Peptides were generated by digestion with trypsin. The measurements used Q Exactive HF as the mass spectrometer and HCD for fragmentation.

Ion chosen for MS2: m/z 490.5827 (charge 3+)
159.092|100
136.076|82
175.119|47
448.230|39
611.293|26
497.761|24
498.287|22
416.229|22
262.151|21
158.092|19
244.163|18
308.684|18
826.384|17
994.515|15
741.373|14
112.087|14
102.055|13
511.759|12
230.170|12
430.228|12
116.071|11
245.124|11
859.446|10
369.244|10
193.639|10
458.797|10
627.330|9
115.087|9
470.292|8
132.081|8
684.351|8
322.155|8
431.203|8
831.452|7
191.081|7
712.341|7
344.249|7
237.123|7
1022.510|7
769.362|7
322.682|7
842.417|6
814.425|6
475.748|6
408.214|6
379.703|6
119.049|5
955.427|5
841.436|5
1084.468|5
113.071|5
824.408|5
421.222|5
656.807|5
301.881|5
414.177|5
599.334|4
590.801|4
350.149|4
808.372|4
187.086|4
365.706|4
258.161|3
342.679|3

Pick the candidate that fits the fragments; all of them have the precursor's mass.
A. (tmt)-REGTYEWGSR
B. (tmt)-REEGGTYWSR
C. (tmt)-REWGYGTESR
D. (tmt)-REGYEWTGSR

Choice B, (tmt)-REEGGTYWSR.

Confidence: 99%
Marked peaks:
102.055 imm(E)
112.087 imm(R-NH3)
136.076 imm(Y)
158.092 y1-NH3
159.092 imm(W)
175.119 y1
193.639 b1^2+
230.170 cleaved tag
245.124 y2-NH3
258.161 b2^2+
262.151 y2
322.155 internal YW-CO
322.682 b3^2+
342.679 b4-NH3^2+
350.149 internal YW
379.703 b5^2+
421.222 b6-H2O^2+
430.228 b6^2+
431.203 y3-NH3
448.230 y3
498.287 b2-NH3
511.759 b7^2+
611.293 y4
627.330 b3-NH3
684.351 b4-NH3
712.341 y5
741.373 b5-NH3
769.362 y6
808.372 y7-H2O
826.384 y7
831.452 a6
841.436 b6-H2O
842.417 b6-NH3
859.446 b6
955.427 y8
994.515 a7
1022.510 b7
1084.468 y9